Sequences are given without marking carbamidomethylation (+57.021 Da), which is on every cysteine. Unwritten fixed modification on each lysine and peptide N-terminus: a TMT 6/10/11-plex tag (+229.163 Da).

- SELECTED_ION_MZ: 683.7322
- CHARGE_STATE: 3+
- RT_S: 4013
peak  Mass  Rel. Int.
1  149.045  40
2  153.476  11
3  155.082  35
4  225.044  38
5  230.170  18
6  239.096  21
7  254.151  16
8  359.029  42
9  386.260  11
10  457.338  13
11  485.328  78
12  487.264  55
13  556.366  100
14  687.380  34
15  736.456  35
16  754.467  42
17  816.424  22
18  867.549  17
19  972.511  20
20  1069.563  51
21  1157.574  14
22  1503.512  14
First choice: VGVAPTLLPGVESLPAGSR, 99%
Modified residues: only the fixed ones
Calculated mass: 2048.1833 Da
Explained intensity: 75%
Bond coverage: 10 of 18
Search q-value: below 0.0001
Protein match: 2',3'-cyclic-nucleotide 3'-phosphodiesterase (cnp, A0AC58J1L0)
Position in protein: 314-332
Measured neutral mass: 2048.175 Da
Stretches of unproven order: V1-G2, P5-T6, G10-V11, S13-L14, P15-R19
Peak assignments:
487.264,y_5
687.380,y_7 +SL
816.424,y_8 +E
972.511,y_10 +GV
1069.563,y_11 +P
386.260,b_2 +VG
485.328,b_3 +V
556.366,b_4 +A
754.467,b_6 +PT
867.549,b_7 +L
736.456,b_6-H2O
457.338,a_3
155.082,int(PG)
254.151,int(PGV)
230.170,whole tag

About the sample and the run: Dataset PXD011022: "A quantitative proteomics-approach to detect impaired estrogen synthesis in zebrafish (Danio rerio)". The sample comes from Danio rerio. The sample: material: testis; time: 21 days exposure. Digestion was done with trypsin. Acquisition instrument: Q Exactive.